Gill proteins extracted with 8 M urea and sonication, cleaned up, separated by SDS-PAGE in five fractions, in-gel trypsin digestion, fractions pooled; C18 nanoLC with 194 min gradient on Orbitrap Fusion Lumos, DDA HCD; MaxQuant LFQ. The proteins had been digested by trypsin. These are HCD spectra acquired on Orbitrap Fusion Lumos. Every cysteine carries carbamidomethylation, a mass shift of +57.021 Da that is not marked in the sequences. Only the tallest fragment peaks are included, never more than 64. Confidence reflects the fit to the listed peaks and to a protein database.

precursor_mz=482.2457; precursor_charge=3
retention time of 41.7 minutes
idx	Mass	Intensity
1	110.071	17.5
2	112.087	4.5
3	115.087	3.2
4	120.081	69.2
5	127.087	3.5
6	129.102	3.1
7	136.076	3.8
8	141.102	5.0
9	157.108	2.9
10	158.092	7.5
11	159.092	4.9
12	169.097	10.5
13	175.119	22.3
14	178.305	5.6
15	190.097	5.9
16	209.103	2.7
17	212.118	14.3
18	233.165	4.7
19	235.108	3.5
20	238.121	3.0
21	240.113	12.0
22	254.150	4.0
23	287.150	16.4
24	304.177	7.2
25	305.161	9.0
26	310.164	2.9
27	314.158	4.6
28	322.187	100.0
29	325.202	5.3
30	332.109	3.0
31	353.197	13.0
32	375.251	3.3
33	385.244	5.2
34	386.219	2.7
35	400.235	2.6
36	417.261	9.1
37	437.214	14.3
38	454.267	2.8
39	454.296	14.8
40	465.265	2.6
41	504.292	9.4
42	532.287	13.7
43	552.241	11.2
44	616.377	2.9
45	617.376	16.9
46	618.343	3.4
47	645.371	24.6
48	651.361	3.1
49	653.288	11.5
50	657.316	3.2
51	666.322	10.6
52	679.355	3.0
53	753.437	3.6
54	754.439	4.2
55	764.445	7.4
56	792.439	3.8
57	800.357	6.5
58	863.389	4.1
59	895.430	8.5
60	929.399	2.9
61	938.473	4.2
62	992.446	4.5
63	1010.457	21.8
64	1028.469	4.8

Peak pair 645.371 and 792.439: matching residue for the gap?
Taking the difference yields 147.068, in agreement with phenylalanine (F), residue mass 147.068.

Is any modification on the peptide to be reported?
No, none to report.

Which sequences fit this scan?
{"IFRVEFTDDFR": "confident"}

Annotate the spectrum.
322.187 [y2], 120.081 [Imm-F], 645.371 [b5], 175.119 [y1], 1010.457 [y8-18], 617.376 [a5], 437.214 [y3], 532.287 [internal FRVE], 653.288 [y5], 552.241 [y4], 666.322 [y10^2], 417.261 [b3], 305.161 [y2-17], 158.092 [y1-17], 764.445 [a6], 304.177 [y2-18], 800.357 [y6], 1028.469 [y8], 233.165 [a2], 112.087 [Imm-R-17], 792.439 [b6], 657.316 [y10-18^2], 332.109 [internal TDD], 157.108 [y1-18], 929.399 [y7], 400.235 [b3-17]